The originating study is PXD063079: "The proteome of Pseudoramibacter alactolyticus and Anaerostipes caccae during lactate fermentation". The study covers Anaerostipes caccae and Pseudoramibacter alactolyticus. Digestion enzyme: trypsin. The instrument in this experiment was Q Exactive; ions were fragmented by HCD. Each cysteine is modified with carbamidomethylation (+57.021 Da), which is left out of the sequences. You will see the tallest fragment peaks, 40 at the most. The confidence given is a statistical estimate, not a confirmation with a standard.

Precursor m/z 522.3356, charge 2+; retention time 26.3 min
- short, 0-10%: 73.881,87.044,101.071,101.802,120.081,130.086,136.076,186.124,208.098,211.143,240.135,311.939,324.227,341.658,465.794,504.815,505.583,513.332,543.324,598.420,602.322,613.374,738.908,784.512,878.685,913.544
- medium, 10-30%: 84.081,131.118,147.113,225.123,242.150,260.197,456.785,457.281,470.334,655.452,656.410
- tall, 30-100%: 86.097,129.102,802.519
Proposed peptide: IQFGKPIIK
How sure: high
Mods: none | Calculated mass: 1042.6539 Da | Precursor mass error: +2.6 ppm | Cleavages seen: 6 of 8 | Measured neutral mass: 1042.657 Da
Peak identities: 84.081 immonium K-NH3, 86.097 immonium L/I, 101.071 immonium Q, 120.081 immonium F, 129.102 y1-H2O, 130.086 y1-NH3, 147.113 y1, 186.124 int(GK), 211.143 int(PI), 225.123 b2-NH3, 242.150 b2, 260.197 y2, 324.227 int(PII), 457.281 y8-NH3++, 465.794 y8++, 470.334 y4, 513.332 p-H2O++, 655.452 y6, 802.519 y7, 913.544 y8-NH3